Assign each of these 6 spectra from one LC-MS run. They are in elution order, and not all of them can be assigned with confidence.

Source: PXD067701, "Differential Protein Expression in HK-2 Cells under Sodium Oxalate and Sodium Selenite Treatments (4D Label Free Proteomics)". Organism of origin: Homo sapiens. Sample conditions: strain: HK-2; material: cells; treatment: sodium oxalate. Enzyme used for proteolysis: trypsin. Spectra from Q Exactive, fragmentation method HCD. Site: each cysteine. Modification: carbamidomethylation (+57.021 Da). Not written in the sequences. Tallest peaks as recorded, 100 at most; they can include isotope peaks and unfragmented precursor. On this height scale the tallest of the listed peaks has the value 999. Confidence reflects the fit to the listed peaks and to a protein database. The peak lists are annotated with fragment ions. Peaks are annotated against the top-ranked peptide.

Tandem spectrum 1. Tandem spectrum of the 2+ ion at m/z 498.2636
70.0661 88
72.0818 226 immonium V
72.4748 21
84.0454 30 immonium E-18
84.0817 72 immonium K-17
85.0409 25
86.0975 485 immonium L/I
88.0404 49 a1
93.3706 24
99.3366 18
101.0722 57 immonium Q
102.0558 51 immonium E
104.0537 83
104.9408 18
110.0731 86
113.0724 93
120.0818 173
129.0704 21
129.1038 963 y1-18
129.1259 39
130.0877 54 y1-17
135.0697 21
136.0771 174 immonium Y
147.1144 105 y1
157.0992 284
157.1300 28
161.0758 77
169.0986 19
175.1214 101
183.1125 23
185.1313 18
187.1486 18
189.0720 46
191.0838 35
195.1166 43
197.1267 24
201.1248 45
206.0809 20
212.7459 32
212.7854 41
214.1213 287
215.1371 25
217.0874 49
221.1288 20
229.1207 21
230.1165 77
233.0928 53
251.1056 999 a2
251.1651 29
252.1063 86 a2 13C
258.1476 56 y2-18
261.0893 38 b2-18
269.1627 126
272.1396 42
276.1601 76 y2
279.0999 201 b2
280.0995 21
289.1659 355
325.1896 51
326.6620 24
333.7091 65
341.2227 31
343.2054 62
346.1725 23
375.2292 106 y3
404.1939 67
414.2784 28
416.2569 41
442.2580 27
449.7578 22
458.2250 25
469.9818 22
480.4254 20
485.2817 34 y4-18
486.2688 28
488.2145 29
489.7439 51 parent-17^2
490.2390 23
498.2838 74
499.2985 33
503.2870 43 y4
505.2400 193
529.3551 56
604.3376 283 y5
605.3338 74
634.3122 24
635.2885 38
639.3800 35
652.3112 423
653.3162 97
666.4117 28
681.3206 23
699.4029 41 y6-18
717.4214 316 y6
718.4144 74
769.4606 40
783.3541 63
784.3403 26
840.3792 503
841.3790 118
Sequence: DYLTQVEK (very strong)
PTMs: none | Bond coverage: 6 of 7 | Taxon: Homo sapiens

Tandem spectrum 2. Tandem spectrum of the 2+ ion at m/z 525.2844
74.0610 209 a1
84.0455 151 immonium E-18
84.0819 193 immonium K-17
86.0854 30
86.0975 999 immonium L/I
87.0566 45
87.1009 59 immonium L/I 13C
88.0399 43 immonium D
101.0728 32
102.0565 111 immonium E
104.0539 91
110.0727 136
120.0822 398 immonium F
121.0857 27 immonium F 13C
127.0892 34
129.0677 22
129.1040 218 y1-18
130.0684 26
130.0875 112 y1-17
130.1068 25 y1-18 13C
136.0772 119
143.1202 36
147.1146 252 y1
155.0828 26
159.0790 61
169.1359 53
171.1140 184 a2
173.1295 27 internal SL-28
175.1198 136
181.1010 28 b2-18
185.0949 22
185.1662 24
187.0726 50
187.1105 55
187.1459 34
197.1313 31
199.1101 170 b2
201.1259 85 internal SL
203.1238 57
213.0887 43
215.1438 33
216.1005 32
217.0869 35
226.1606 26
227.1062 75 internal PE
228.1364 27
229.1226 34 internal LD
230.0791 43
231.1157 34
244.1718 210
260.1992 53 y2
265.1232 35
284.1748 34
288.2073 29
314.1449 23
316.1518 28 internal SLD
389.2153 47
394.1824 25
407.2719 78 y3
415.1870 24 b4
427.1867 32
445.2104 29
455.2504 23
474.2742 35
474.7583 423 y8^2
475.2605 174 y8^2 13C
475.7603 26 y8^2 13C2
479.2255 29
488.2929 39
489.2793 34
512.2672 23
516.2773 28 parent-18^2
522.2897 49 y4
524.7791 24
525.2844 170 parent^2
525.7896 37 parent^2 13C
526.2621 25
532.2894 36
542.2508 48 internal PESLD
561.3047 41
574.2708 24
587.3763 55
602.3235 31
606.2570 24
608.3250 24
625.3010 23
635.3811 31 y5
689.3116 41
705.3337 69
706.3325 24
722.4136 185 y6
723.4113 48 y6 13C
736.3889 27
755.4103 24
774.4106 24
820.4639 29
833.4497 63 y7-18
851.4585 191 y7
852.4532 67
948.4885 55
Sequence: TPESLDFLK (strong)
PTMs: none | Bond coverage: 8 of 8 | Taxon: Homo sapiens

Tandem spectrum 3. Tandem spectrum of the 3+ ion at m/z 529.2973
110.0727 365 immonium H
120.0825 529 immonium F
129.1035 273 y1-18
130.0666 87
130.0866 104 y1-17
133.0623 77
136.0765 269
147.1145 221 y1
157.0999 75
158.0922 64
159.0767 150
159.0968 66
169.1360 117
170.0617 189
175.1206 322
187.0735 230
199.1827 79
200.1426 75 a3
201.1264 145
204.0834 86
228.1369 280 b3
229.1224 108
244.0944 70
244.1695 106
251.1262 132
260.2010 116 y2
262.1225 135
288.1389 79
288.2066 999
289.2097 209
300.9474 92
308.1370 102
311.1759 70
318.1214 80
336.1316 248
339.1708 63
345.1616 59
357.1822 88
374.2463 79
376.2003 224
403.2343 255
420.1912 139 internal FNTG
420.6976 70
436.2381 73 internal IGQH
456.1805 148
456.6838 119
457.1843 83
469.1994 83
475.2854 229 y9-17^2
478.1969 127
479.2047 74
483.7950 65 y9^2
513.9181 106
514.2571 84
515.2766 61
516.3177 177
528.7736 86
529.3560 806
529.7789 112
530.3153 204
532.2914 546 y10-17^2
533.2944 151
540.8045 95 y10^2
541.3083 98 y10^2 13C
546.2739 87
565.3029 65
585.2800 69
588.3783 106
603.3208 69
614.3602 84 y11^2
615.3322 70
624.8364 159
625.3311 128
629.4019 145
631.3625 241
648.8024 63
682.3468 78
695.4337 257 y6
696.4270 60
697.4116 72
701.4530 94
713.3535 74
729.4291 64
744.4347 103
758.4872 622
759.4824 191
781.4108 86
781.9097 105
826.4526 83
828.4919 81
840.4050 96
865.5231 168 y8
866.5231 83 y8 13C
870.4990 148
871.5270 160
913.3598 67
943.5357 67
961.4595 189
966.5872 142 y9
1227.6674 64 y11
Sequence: GGLMFNTGIGQHILK (very strong)
PTMs: none | Bond coverage: 8 of 14 | Taxon: Homo sapiens

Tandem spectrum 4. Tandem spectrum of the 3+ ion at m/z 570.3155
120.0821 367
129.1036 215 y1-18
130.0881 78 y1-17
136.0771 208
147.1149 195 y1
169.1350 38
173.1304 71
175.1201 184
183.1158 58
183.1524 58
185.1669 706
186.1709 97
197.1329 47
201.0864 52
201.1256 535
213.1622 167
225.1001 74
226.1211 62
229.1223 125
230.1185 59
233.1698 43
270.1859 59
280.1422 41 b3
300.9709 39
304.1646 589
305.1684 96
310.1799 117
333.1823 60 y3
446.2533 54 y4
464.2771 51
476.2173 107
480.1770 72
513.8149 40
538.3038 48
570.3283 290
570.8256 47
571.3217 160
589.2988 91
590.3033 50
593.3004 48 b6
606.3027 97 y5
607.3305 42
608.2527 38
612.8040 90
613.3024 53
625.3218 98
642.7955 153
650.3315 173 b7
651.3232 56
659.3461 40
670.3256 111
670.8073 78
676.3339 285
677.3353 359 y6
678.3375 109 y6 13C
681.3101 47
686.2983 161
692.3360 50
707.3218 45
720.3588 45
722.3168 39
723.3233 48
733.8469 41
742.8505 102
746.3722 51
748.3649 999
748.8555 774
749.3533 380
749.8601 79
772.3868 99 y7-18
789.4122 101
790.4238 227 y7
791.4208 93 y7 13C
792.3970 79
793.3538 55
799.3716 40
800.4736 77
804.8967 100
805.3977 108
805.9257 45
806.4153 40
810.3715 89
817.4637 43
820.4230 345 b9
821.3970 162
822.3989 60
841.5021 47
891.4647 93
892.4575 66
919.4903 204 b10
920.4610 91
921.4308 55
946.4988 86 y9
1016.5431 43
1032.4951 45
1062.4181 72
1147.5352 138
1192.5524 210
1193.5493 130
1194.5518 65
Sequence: AHALAEGLGVIACIGEK (very strong)
PTMs: only the fixed ones | Bond coverage: 11 of 16 | Taxon: Homo sapiens

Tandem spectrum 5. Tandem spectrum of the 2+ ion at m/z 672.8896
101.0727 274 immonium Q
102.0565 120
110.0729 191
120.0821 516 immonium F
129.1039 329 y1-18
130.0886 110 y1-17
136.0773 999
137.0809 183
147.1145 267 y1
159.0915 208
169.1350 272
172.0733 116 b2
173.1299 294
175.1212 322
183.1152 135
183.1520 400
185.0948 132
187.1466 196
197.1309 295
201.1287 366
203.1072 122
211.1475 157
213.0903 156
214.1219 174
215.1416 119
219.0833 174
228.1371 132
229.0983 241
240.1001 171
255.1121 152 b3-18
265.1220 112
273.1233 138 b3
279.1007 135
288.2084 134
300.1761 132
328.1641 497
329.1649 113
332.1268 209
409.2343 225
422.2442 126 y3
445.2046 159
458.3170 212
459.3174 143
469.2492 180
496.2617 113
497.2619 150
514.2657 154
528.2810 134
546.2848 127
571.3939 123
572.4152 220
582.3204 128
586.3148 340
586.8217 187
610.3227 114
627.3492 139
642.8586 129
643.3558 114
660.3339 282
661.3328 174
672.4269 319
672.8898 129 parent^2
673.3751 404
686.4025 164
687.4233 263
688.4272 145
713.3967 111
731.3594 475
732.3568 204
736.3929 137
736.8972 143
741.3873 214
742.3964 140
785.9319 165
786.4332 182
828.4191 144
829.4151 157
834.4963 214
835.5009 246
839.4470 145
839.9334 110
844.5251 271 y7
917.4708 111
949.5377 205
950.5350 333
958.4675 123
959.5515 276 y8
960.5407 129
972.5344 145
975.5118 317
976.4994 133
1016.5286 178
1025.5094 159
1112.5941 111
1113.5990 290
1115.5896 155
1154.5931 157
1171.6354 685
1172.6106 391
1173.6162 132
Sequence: GNTIDPVILFQK (weak)

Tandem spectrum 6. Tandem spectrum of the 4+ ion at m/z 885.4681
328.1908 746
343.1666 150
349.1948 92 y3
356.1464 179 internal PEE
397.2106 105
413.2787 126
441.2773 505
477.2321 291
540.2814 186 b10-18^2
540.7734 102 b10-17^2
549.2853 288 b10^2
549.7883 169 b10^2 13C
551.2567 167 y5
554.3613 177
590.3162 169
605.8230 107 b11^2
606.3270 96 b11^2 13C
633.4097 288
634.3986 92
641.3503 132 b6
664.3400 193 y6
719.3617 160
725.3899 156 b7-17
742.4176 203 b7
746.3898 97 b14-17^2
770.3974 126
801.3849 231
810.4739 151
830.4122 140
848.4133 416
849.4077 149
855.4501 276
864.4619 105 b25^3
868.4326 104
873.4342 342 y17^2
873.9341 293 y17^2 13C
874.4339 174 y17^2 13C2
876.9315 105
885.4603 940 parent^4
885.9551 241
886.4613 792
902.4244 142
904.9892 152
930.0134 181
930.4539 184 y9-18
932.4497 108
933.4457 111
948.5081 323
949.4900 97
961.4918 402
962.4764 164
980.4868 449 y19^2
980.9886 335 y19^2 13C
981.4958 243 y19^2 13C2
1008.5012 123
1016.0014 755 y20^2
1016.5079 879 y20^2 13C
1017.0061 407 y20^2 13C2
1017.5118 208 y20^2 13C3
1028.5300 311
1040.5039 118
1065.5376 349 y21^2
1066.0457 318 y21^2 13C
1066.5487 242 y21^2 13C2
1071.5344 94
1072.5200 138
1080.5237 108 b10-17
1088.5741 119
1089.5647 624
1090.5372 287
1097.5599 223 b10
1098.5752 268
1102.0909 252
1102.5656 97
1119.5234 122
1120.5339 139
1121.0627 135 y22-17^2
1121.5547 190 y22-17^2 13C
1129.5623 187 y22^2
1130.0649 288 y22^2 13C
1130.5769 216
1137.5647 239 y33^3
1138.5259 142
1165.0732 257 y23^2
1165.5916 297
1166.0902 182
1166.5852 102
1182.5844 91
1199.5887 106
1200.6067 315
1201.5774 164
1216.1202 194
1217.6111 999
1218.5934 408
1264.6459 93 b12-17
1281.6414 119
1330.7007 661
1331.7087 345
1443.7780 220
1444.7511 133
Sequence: QSKPVTTPEEIAQVATISAN(-nh3)GDKEIGNIISDAMK (very weak) / QSKPVTTPEEIAQVATISANGDKEIGN(-nh3)IISDAMK (very weak)
Positional isomers that this scan does not fully resolve.